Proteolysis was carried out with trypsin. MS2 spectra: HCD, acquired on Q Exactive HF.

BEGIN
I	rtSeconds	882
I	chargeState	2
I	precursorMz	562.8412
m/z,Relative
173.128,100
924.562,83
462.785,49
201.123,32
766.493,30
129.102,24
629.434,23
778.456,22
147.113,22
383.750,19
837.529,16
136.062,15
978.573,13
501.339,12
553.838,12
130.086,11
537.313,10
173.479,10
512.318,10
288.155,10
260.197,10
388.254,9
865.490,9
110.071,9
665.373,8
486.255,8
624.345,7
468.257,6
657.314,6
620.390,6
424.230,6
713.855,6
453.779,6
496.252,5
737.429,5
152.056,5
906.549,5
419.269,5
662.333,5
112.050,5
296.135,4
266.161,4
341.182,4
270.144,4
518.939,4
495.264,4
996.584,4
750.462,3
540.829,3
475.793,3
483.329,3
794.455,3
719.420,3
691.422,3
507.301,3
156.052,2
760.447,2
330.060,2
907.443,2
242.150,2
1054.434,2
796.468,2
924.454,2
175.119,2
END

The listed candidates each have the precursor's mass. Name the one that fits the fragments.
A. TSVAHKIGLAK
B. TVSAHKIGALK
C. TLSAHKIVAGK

TVSAHKIGALK, choice B. The counts of b and y ions that match are 15 for A, 20 for B and 3 for C.

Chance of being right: 0.99
Fragment annotation: 110.071 is H immonium | 129.102 is y1-H2O | 130.086 is y1-NH3 | 147.113 is y1 | 173.128 is a2 | 201.123 is b2 | 242.150 is int(IGA) | 260.197 is y2 | 266.161 is int(HK) | 270.144 is b3-H2O | 288.155 is b3 | 296.135 is int(SAH) | 341.182 is b4-H2O | 383.750 is y7^2 | 388.254 is y4 | 419.269 is y8^2 | 424.230 is int(SAHK) | 453.779 is y9-H2O^2 | 462.785 is y9^2 | 468.257 is a5 | 496.252 is b5 | 501.339 is y5 | 512.318 is y10^2 | 553.838 is parent-H2O^2 | 624.345 is b6 | 629.434 is y6 | 719.420 is b7-H2O | 737.429 is b7 | 766.493 is y7 | 794.455 is b8 | 837.529 is y8 | 865.490 is b9 | 906.549 is y9-H2O | 924.562 is y9 | 978.573 is b10